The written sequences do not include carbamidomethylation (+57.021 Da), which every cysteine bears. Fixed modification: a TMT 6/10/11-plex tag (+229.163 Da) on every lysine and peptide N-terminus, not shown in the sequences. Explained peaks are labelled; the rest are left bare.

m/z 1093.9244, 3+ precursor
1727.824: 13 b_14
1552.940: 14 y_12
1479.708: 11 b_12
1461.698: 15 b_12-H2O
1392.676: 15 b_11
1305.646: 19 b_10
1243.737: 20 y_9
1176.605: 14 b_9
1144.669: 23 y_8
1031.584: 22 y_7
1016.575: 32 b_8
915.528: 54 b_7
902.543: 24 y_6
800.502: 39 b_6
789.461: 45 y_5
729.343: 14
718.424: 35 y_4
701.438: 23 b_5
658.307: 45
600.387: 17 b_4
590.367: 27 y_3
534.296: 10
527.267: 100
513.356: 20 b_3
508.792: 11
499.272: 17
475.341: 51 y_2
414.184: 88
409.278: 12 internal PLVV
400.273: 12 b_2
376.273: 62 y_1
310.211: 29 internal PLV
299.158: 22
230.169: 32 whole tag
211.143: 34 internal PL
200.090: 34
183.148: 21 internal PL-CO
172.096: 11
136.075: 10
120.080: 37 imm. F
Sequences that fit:
- GILSTVDTCESSFTPLVVIELAQDVK: confident, 99%
Mods: only the fixed ones
Chemical formula: C140[13C]8H245N31[15N]2O47S
Calculated mass: 3278.7725 Da
Bonds covered: 21 of 25
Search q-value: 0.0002
Neutral mass: 3278.751 Da

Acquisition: Digestion of the proteins employed trypsin. Fragmentation mode: HCD.